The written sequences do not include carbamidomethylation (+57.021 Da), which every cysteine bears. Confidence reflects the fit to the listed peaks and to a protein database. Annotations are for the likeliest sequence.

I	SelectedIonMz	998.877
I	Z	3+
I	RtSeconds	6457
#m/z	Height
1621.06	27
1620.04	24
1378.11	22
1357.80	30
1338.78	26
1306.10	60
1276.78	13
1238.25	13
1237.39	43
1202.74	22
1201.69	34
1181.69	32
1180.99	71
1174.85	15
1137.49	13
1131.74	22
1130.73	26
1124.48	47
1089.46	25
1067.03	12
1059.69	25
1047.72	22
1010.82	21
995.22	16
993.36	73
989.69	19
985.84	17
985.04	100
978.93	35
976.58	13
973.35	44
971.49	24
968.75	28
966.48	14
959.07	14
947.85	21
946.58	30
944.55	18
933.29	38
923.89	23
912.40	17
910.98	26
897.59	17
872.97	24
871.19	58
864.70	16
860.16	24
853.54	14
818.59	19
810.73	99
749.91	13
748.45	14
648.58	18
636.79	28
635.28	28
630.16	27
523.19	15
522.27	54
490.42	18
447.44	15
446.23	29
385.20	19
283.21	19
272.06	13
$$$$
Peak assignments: 272.06 b2, 385.20 b3, 446.23 y4, 522.27 b4, 523.19 b4 iso1, 635.28 b5, 648.58 y6, 748.45 b6, 749.91 y22^3, 810.73 y16^2, 818.59 y8, 860.16 y17^2, 871.19 y25^3, 897.59 b16^2, 910.98 y18^2, 933.29 b17^2, 946.58 y9, 968.75 b18^2, 976.58 b8, 1047.72 b9, 1059.69 y10, 1067.03 y21^2, 1089.46 b20^2, 1124.48 y22^2 or b21^2, 1130.73 y11, 1131.74 y11 iso1, 1180.99 y23^2, 1201.69 y12, 1202.74 y12 iso1, 1237.39 y24^2, 1276.78 b11, 1306.10 y25^2, 1338.78 y13, 1357.80 b12-H2O, 1620.04 y16, 1621.06 y16 iso1
Top hit: [Carbamyl]-NNIHIIDLAQTVPALHAALQAVSDTVAR (prob. 0.85)
Modified residues: carbamylation on the N-terminus
Chemical formula: C130H216N40O41
Theoretical neutral mass: 2993.6047 Da
Intensity explained: 60%
From protein: Small ribosomal subunit protein uS2 (rpsB, A9W4G3)

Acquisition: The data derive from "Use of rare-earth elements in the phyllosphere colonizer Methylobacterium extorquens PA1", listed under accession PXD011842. Organism of origin: Methylorubrum extorquens PA1. Conditions of this sample: strain: PA1; material: bacterial cells. Proteins were digested with trypsin. Instrument: Orbitrap Fusion, HCD. Fragment masses are of low resolution, good to about 0.5 m/z.